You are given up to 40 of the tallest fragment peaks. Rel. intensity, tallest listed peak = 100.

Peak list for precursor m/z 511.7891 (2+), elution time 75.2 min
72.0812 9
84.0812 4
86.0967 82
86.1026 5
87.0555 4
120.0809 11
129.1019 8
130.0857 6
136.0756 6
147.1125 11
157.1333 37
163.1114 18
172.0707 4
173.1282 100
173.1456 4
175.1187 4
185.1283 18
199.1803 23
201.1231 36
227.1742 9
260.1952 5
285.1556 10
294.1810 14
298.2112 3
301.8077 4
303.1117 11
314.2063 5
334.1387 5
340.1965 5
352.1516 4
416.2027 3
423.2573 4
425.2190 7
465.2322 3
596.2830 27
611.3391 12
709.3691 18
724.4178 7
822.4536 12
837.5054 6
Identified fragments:
ion	m/z
imm(K-NH3)	84.0812
imm(L/I)	86.0967
imm(N)	87.0555
imm(F)	120.0809
y1-H2O	129.1019
y1-NH3	130.0857
y1	147.1125
int GN	172.0707
a2	173.1282
int II-CO	199.1803
b2	201.1231
int II	227.1742
int IGN	285.1556
y2	294.1810
int GNM	303.1117
b3	314.2063
y3	425.2190
y5	596.2830
y6	709.3691
y7	822.4536
Likeliest peptide: SIIIGNMFK
Posterior probability: 99%
Runners-up: none close
PTMs: none
Formula: C47H79N11O12S
Explained intensity: 71%
Bond coverage: 6 of 8
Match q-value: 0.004
Protein match: Aryl-hydrocarbon-interacting protein-like 1 (Aipl1, Q924K1)
Specificity: one end was not made by the enzyme
Residues the ladder does not order: S1-I2, G5-N6

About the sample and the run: The study's record names Bos taurus and Mus musculus. The sample: material: retina serial section; section number: 3. Digestion: trypsin. Precursors were fragmented using HCD; instrument: Q Exactive HF.